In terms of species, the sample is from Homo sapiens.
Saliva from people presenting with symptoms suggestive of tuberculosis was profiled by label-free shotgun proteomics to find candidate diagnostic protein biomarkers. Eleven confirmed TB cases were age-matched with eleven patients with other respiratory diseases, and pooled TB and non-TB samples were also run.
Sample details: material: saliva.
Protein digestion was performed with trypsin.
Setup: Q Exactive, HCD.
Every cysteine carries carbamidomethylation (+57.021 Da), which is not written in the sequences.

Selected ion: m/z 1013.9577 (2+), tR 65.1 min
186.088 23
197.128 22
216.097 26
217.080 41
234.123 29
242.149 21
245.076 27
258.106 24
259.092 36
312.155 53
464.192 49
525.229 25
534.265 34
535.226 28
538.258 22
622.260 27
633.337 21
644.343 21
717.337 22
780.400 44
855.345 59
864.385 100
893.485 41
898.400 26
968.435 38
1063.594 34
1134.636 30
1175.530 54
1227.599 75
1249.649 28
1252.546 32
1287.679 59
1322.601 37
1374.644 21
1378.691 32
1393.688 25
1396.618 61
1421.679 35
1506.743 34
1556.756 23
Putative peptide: YYHASLEPVDFVNAADES [probable, 90%]
Formula: C91H127N21O32; Mass error: +2.6 ppm; Share of listed intensity explained: 33%; Cleavages seen: 7 of 17; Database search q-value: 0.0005; Protein's organism: Homo sapiens
Ions assigned: 464.192 [b3], 535.226 [b4], 622.260 [b5], 864.385 [b7], 1175.530 [b10], 1322.601 [b11], 1421.679 [b12], 217.080 [y2-H2O], 717.337 [b6-H2O], 258.106 [int. AAD], 312.155 [int. PVD]